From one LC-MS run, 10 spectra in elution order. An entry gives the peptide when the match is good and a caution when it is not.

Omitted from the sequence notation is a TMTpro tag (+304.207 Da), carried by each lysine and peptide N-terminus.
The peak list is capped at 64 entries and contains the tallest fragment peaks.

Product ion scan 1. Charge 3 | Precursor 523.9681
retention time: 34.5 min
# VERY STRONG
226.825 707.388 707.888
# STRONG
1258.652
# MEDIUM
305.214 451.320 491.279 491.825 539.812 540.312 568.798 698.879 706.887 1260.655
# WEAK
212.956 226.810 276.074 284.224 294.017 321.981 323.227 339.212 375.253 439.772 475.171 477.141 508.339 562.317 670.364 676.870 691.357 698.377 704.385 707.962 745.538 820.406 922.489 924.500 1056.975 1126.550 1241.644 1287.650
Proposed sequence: ADAEEAARK isolated at M+1
P(correct): 80%
Identified fragments: 305.21 -> whole tag; 375.25 -> y4++; 439.77 -> y5++; 451.32 -> y1; 491.28 -> b2; 539.81 -> y7++; 540.31 -> y7++ isotope; 562.32 -> b3; 691.36 -> b4; 820.41 -> b5

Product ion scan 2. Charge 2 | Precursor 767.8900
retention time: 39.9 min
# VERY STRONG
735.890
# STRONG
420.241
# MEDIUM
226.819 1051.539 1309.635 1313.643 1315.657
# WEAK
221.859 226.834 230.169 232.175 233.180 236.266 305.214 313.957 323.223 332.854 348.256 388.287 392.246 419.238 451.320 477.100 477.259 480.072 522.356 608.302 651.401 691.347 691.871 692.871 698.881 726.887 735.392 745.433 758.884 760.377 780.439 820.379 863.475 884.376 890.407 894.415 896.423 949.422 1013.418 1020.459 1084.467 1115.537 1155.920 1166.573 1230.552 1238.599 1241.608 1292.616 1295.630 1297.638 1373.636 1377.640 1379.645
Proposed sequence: N(deam)GMM(ox)EEAK
P(correct): 98%
PTMs: deamidation on N1 and oxidation on M4
Explained intensity: 59%
Species: Bdellovibrio bacteriovorus
Stretches of unproven order: none
Identified fragments: 305.21 -> whole tag; 392.25 -> a1; 420.24 -> b1; 451.32 -> y1; 477.26 -> b2; 522.36 -> y2; 608.30 -> b3; 651.40 -> y3; 735.89 -> p-CH4SO++; 758.88 -> p-H2O++; 780.44 -> y4; 820.38 -> b5-CH4SO; 863.48 -> y5-CH4SO; 884.38 -> b5; 949.42 -> b6-CH4SO; 1013.42 -> b6; 1020.46 -> b7-CH4SO; 1051.54 -> y7-CH4SO; 1084.47 -> b7; 1115.54 -> y7

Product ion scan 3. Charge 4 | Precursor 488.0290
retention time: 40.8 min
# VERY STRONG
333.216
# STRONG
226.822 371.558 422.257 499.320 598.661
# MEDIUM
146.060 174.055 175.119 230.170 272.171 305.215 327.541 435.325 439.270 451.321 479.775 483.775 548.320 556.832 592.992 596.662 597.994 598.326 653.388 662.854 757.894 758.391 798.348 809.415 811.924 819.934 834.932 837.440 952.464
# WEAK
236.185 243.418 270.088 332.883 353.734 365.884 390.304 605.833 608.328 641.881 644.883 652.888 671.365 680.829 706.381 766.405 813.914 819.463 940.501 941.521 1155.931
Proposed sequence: LW(kyn)NDDHKRPR
P(correct): 90%
PTMs: oxidation to kynurenine on W2
Explained intensity: 43%
Stretches of unproven order: N3-D4, H6-R8
Identified fragments: 175.12 -> y1; 272.17 -> y2; 305.22 -> whole tag; 333.22 -> y5+++; 371.56 -> y6+++; 390.30 -> a1; 483.78 -> p-NH3++++; 499.32 -> y5++; 548.32 -> y6-NH3++; 556.83 -> y6++; 605.83 -> y7-NH3++; 662.85 -> y8-NH3++; 671.37 -> y8++; 757.89 -> y9-NH3++; 758.39 -> y9-NH3++ isotope; 766.41 -> y9++; 837.44 -> b4; 952.46 -> b5

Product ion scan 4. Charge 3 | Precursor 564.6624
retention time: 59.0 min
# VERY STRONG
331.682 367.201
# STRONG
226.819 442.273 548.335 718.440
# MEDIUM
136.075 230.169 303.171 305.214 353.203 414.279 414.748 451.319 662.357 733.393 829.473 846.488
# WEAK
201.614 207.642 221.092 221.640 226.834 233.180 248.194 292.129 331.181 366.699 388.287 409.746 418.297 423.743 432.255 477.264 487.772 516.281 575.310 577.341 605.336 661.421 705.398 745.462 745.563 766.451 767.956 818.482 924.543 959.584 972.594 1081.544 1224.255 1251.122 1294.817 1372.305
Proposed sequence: HYGALQGLN(-nh3)K
P(correct): 75%
Identified fragments: 136.08 -> Imm-Y; 221.09 -> int YG; 221.64 -> b1++; 292.13 -> int YGA; 303.17 -> b2++; 305.21 -> whole tag; 331.68 -> b3++; 367.20 -> b4++; 414.28 -> a1; 423.74 -> b5++; 442.27 -> b1; 451.32 -> y1; 487.77 -> b6++; 516.28 -> b7++; 548.34 -> y2; 577.34 -> a2; 605.34 -> b2; 661.42 -> y3; 662.36 -> b3; 705.40 -> a4; 718.44 -> y4; 733.39 -> b4; 829.47 -> y5-NH3; 846.49 -> p++; 959.58 -> y6

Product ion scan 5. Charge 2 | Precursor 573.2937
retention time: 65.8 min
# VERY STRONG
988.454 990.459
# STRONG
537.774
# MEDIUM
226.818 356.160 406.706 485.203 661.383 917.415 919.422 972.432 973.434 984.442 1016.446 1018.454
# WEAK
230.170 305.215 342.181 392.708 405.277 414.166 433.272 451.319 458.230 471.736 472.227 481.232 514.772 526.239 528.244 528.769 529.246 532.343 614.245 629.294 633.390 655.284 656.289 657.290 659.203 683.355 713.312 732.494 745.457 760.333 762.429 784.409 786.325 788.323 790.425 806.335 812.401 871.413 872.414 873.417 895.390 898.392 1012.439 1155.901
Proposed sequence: QVEEMLA with a sodium ion in place of a proton (+21.982 Da) (unlocalised)
P(correct): 40%
Identified fragments: 305.22 -> whole tag; 405.28 -> a1; 433.27 -> b1; 485.20 -> y4; 532.34 -> b2; 614.25 -> y5; 633.39 -> a3; 661.38 -> b3; 713.31 -> y6; 784.41 -> a4; 812.40 -> b4

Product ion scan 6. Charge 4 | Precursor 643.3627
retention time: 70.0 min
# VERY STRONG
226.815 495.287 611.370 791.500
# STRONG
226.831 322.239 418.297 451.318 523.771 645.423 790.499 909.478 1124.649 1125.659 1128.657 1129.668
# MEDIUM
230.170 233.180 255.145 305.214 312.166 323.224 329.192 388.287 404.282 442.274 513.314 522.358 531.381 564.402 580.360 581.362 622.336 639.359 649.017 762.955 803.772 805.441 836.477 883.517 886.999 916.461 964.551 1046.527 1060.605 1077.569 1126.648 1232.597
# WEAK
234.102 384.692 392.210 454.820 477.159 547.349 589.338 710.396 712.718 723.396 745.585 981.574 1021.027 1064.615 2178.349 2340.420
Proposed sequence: LINFNKGEHD(-h2o)GELAIGPR
P(correct): 60%
Also possible: LINFNKGEHDGE(-h2o)LAIGPR 25%
Species: Bdellovibrio bacteriovorus
Identified fragments, assuming the first: 255.15 -> y2-NH3; 305.21 -> whole tag; 312.17 -> y3-NH3; 329.19 -> y3; 418.30 -> b1; 442.27 -> y4; 513.31 -> y5; 523.77 -> y10++; 531.38 -> b2; 645.42 -> b3; 649.02 -> b12+++; 710.40 -> b14+++; 762.96 -> b8++; 909.48 -> y9; 1046.53 -> y10; 1232.60 -> y12

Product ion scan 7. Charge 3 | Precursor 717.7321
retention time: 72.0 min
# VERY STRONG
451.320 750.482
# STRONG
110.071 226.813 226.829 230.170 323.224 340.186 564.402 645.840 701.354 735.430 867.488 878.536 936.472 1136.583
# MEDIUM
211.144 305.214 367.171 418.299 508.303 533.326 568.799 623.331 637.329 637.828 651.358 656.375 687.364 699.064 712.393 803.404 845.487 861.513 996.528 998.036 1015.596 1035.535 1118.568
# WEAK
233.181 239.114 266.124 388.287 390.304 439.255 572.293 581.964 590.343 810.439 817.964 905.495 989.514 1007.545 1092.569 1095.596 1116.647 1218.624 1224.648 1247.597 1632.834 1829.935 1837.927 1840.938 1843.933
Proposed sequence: IDGQW(diox)VTHQWLK
P(correct): 90%
PTMs: dioxidation on W5
Explained intensity: 53%
Stretches of unproven order: Q4-W5
Identified fragments: 110.07 -> Imm-H; 239.11 -> int TH; 266.12 -> int HQ; 305.21 -> whole tag; 367.17 -> int THQ; 390.30 -> a1; 418.30 -> b1; 451.32 -> y1; 508.30 -> y5++; 533.33 -> b2; 564.40 -> y2; 590.34 -> b3; 637.33 -> b8++; 637.83 -> b8++ isotope; 701.35 -> b9++; 750.48 -> y3; 861.51 -> y4-NH3; 878.54 -> y4; 936.47 -> b5; 1007.55 -> a6; 1015.60 -> y5; 1035.54 -> b6; 1116.65 -> y6; 1118.57 -> b7-H2O; 1136.58 -> b7

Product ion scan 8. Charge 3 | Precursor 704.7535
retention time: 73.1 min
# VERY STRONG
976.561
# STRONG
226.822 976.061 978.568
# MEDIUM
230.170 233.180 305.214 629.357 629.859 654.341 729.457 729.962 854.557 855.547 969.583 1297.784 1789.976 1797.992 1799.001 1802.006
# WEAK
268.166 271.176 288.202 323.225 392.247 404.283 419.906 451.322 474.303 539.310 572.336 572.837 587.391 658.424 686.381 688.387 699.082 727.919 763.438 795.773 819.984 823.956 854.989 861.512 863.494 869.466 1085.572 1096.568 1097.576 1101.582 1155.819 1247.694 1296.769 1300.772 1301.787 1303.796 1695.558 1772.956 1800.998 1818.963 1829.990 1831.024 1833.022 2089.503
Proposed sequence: SFDGKNPVALSVLR isolated at M+1
P(correct): 95%
Also possible: SFDGKN(deam)PVALSVLR 5%
PTMs: only the fixed ones
Explained intensity: 24%
Species: Bdellovibrio bacteriovorus
Stretches of unproven order: G4-K5, P7-V8, S11-V12, L13-R14
Identified fragments, assuming the first: 271.18 -> y2-NH3; 288.20 -> y2; 305.21 -> whole tag; 392.25 -> b1; 474.30 -> y4; 539.31 -> b2; 572.34 -> b5++; 572.84 -> b5++ isotope; 587.39 -> y5; 629.36 -> b6++; 629.86 -> b6++ isotope; 654.34 -> b3; 658.42 -> y6; 729.46 -> y11++; 729.96 -> y11++ isotope

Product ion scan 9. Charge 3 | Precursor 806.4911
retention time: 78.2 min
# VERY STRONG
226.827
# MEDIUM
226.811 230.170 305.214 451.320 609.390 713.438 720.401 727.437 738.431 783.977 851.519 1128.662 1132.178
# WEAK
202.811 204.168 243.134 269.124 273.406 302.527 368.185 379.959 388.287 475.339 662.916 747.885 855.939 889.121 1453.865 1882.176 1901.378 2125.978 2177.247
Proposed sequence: KIVANW(kyn)EIIESAK
P(correct): 85%
PTMs: oxidation to kynurenine on W6
Explained intensity: 32%
Species: Bdellovibrio bacteriovorus
Stretches of unproven order: K1-V3, A4-W6, S11-A12
Identified fragments: 305.21 -> whole tag; 451.32 -> y1; 475.34 -> b3++; 609.39 -> y3; 662.92 -> b6++; 727.44 -> b7++; 738.43 -> y4; 783.98 -> b8++; 851.52 -> y5; 1453.87 -> b7

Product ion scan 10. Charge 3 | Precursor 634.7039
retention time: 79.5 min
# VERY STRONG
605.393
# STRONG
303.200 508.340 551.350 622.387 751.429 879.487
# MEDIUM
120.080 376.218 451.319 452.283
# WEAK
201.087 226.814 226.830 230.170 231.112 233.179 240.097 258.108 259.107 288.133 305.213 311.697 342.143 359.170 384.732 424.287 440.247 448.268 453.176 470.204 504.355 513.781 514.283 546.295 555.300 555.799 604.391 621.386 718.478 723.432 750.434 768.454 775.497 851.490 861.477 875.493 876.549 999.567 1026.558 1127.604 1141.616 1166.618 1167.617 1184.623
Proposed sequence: FVAEQFTGLPGK
P(correct): 99%
PTMs: only the fixed ones
Explained intensity: 83%
Species: Bdellovibrio bacteriovorus
Stretches of unproven order: none
Identified fragments: 120.08 -> Imm-F; 201.09 -> int AE; 240.10 -> int EQ-H2O; 258.11 -> int EQ; 303.20 -> y3++; 305.21 -> whole tag; 424.29 -> a1; 451.32 -> y1; 452.28 -> b1; 508.34 -> y2; 551.35 -> b2; 605.39 -> y3; 622.39 -> b3; 718.48 -> y4; 723.43 -> a4; 751.43 -> b4; 775.50 -> y5; 851.49 -> a5; 861.48 -> b5-H2O; 876.55 -> y6; 879.49 -> b5; 1026.56 -> b6; 1127.60 -> b7; 1166.62 -> b8-H2O; 1184.62 -> b8

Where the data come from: The digestion used trypsin. The instrument was Orbitrap Fusion Lumos.